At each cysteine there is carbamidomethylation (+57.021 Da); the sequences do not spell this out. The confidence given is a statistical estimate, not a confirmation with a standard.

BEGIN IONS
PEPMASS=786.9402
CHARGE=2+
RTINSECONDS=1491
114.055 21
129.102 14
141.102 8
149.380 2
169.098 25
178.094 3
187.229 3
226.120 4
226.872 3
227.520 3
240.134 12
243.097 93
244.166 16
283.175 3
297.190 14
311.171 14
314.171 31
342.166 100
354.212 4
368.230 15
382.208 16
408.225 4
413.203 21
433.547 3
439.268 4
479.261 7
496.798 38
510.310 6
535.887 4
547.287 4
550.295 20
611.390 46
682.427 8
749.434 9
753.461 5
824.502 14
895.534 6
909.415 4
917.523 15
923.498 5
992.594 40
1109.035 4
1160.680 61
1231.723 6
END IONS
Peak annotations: 244.166 [y2 +PK] | 611.390 [y6] | 682.427 [y7 +A] | 753.461 [y8 +A] | 824.502 [y9 +A] | 895.534 [y10 +A] | 992.594 [y11 +P] | 496.798 [y11++] | 1160.680 [y13 +PA] | 1231.723 [y14 +A] | 114.055 [b1 +(+42.01)-A] | 243.097 [b2 +E] | 342.166 [b3 +V] | 413.203 [b4 +A] | 129.102 [y1-H2O] | 297.190 [y3-H2O] | 314.171 [a3] | 141.102 [internal-AP-CO] | 169.098 [internal-AP] | 240.134 [internal-APA] | 311.171 [internal-APAA] | 368.230 [internal-APAK] | 382.208 [internal-PAAAA] | 408.225 [internal-PAPAA] | 479.261 [internal-PAPAAA]
Ranked matches:
- (+42.01)-AEVAPAPAAAAPAKAPK | 99%
Modified residues: acetylation on the N-terminus | Error: -0.8 ppm | Matched intensity: 86% | Measured neutral mass: 1571.866 Da | Stretches of unproven order: P5-A6, P12-A15, P16-K17

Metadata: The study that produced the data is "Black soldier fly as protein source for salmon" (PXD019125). The material is from Salmo salar. Conditions of this sample: material: skin mucus; time: 7 weeks of feeding. The proteins underwent trypsin digestion. Fragmentation was carried out by HCD, with Q Exactive as the instrument.